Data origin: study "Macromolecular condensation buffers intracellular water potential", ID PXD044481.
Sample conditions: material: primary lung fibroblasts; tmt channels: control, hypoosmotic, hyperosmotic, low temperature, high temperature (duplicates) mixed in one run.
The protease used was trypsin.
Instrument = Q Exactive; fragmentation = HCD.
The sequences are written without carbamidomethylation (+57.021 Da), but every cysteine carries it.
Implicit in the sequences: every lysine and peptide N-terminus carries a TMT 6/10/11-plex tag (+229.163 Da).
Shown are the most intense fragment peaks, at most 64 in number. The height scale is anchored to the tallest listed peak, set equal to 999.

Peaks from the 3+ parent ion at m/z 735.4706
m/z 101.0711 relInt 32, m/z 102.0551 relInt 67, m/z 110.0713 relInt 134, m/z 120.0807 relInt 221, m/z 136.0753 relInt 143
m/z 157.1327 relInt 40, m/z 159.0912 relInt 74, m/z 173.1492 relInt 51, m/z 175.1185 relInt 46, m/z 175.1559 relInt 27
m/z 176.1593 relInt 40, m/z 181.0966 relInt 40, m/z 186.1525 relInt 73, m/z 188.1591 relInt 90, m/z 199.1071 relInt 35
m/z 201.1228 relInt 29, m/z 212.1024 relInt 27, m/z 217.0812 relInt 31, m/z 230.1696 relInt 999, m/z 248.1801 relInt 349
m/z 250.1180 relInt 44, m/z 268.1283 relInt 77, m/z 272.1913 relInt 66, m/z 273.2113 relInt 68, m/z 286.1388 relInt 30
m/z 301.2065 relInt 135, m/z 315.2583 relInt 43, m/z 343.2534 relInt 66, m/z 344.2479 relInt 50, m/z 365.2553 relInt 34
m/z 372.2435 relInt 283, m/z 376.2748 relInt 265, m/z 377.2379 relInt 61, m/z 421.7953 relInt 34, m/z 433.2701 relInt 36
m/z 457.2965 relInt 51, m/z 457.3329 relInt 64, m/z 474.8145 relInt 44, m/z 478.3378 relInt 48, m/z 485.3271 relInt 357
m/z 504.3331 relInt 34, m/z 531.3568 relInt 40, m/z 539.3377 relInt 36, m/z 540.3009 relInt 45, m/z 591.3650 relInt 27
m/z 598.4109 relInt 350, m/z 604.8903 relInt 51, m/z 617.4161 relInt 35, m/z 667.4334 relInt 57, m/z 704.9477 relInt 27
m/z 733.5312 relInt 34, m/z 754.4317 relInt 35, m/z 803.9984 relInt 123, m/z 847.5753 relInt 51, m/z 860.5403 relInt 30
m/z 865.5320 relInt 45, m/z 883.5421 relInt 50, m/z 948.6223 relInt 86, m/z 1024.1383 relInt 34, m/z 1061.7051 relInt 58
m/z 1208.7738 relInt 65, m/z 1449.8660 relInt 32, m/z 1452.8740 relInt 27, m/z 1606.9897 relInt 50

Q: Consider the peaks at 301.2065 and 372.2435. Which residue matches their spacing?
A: The residue matching the gap of 71.0370 is alanine (A), residue mass 71.0371.

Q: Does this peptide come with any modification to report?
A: None to report.

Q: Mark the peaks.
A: y1 +K 376.2748, y2 +K 733.5312, y3 +N 847.5753, y4 +T 948.6223, y4++ 474.8145, y5 +L 1061.7051, y5++ 531.3568, y6 +F 1208.7738, y6++ 604.8903, y8++ +SI 704.9477, y10 +PT 1606.9897, y10++ 803.9984, y11++ +L 860.5403, b1 +A 301.2065, b2 +A 372.2435, b3 +I 485.3271, b4 +L 598.4109, b7 +PTS 883.5421, b7-H2O 865.5320, a1 273.2113, a2 344.2479, a3 457.3329, internal PT-H2O 181.0966, internal PT 199.1071, internal SI 201.1228, internal PTS-H2O 268.1283, internal PTS 286.1388, imm. F 120.0807, tag ion 230.1696

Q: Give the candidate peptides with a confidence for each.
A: AAILPTSIFLTNKK
How sure: very strong

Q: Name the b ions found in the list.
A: b1, b2, b3, b4 and b7.

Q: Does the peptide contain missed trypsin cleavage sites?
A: Missed cleavage count: 1; located after K13.

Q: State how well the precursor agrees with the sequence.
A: Computed m/z 735.4710, giving -0.6 ppm error.